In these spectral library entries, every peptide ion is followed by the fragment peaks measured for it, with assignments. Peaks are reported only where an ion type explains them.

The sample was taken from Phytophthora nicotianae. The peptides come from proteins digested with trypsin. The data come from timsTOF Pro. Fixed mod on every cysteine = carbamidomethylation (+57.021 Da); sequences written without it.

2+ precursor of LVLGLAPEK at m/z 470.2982
```
284.199 ... 14 = LGL internal
355.216 ... 20 = y7-H2O++
373.211 ... 245 = y3+
426.240 ... 19 = y4-H2O+
444.249 ... 125 = y4+
468.357 ... 17 = a5+
496.342 ... 11 = b5+
557.330 ... 73 = y5+
614.353 ... 459 = y6+
709.431 ... 20 = y7-H2O+
727.436 ... 999 = y7+
826.501 ... 203 = y8+
```
Confidence in the match: 0.99

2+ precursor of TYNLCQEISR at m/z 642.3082
```
237.126 ... 90 = a2+
262.153 ... 44 = y2+
265.122 ... 68 = b2+
375.237 ... 35 = y3+
379.163 ... 171 = b3+
464.255 ... 42 = a4+
492.248 ... 73 = b4+
504.281 ... 162 = y4+
615.315 ... 42 = y5-NH3+
632.336 ... 340 = y5+
652.284 ... 32 = b5+
792.371 ... 847 = y6+
891.378 ... 24 = b7-H2O+
905.452 ... 424 = y7+
1002.480 ... 85 = y8-NH3+
1004.459 ... 28 = b8-H2O+
1019.499 ... 999 = y8+
1182.559 ... 138 = y9+
1283.610 ... 660 = prec+
```
Confidence in the match: 0.99

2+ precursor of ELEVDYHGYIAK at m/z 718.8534
```
215.141 ... 184 = a2+
471.245 ... 165 = b4+
483.736 ... 150 = y8++
533.271 ... 354 = y9++
551.322 ... 334 = y5+
610.281 ... 159 = b10++
688.374 ... 701 = y6+
749.331 ... 145 = b6+
966.468 ... 999 = y8+
1065.541 ... 156 = y9+
1106.493 ... 394 = b9+
```
Confidence in the match: 0.99

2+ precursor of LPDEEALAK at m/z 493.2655
```
531.317 ... 45 = y5+
627.300 ... 21 = a6+
642.353 ... 17 = y6-H2O+
655.296 ... 96 = b6+
660.359 ... 111 = y6+
740.390 ... 16 = a7+
757.368 ... 48 = y7-H2O+
768.379 ... 15 = b7+
775.387 ... 382 = y7+
872.437 ... 999 = y8+
```
Confidence in the match: 0.99

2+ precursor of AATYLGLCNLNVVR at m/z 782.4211
```
226.121 ... 39 = b3-H2O+
379.203 ... 68 = a4+
389.180 ... 53 = b4-H2O+
407.195 ... 67 = b4+
487.303 ... 44 = y4+
492.286 ... 91 = a5+
502.268 ... 88 = b5-H2O+
520.280 ... 204 = b5+
559.292 ... 47 = b6-H2O+
577.302 ... 65 = b6+
600.387 ... 84 = y5+
660.860 ... 71 = y11++
662.392 ... 48 = a7+
690.384 ... 105 = b7+
714.429 ... 190 = y6+
832.402 ... 44 = b8-H2O+
874.463 ... 440 = y7+
987.550 ... 247 = y8+
1044.566 ... 999 = y9+
1077.563 ... 41 = b10+
1157.647 ... 222 = y10+
1290.651 ... 34 = b12+
1320.707 ... 34 = y11+
1421.775 ... 101 = y12+
1563.833 ... 777 = prec+
```
Confidence in the match: 0.99

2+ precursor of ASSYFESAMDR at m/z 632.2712
```
290.145 ... 23 = y2+
381.176 ... 52 = a4+
391.164 ... 33 = b4-H2O+
409.176 ... 32 = b4+
421.188 ... 54 = y3+
428.190 ... 32 = y7++
492.226 ... 108 = y4+
527.217 ... 20 = SYFE internal
528.246 ... 68 = a5+
538.231 ... 60 = b5-H2O+
556.238 ... 45 = b5+
579.257 ... 412 = y5+
667.278 ... 40 = b6-H2O+
685.289 ... 36 = b6+
690.277 ... 21 = y6-H2O+
708.300 ... 739 = y6+
837.365 ... 30 = y7-H2O+
855.366 ... 999 = y7+
1018.436 ... 365 = y8+
1087.463 ... 164 = y9-H2O+
1105.465 ... 325 = y9+
1174.488 ... 21 = y10-H2O+
1175.492 ... 22 = y10-H2O+ 13C
1192.504 ... 72 = y10+
1263.540 ... 218 = prec+
```
Confidence in the match: 0.99